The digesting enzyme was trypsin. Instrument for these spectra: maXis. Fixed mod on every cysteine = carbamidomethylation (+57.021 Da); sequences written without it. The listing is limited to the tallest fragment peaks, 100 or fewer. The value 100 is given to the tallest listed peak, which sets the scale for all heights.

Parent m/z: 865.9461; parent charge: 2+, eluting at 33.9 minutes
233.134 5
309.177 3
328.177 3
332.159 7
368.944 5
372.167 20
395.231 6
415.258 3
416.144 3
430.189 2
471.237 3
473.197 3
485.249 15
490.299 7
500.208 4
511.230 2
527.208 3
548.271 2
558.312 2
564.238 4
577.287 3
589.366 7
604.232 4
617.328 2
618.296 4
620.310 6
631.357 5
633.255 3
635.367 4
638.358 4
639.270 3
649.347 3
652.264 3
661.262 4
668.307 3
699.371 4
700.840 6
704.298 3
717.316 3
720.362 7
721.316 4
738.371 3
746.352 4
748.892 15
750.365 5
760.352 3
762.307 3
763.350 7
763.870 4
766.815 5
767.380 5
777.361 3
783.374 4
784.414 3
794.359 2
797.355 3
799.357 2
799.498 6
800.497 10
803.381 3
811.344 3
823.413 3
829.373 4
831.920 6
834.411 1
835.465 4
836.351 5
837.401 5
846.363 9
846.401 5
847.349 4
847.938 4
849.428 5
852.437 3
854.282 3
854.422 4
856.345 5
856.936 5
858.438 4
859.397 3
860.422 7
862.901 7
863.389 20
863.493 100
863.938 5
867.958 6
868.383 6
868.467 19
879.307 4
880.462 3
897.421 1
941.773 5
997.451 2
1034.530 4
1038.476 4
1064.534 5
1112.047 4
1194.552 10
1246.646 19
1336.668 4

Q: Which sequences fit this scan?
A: AYHIHQTLSLGDTFK (confidence 0.99)

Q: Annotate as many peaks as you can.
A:
- b3, 372.17
- y3, 395.23
- b4, 485.25
- y13^2, 748.89
- b6, 750.37
- y7, 767.38
- p-18^2, 856.94
- y8, 880.46
- y11, 1246.65
- b12, 1336.67

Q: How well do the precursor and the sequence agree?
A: By calculation the m/z is 865.9467, which means an error of -0.6 ppm.